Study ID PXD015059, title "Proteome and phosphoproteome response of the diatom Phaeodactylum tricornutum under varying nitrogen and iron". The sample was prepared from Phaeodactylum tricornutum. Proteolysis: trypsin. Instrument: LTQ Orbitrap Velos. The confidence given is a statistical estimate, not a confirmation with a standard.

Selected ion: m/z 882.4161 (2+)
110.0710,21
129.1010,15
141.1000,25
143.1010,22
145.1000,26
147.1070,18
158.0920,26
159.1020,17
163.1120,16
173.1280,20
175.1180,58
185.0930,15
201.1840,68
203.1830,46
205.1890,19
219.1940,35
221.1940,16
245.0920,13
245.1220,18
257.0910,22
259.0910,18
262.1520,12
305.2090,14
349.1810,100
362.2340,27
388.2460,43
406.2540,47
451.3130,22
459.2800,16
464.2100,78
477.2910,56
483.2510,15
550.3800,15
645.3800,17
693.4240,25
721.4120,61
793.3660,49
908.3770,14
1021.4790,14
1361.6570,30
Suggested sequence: [+304.2054]-TGS[+79.9663]LLDTLDDSSR
Chance of being right: 80%
Alternative assignments: [+304.2054]-T[+79.9663]GSLLDTLDDSSR 20%
The peaks do not settle the modification site.
Protein match: RING-type domain-containing protein (PTTT1_LOCUS40757, A0A8J9X852) | Protein positions: 69-81 | Precursor neutral mass: 1762.818 Da
Marked peaks (first sequence): y1-NH3 = 158.0920 | y1 = 175.1180 | y2-NH3 = 245.1220 | y2 = 262.1520 | whole tag = 305.2090 | y3 = 349.1810 | b1 = 406.2540 | y4 = 464.2100 | b4-H3PO4 = 645.3800 | y7 = 793.3660 | y9 = 1021.4790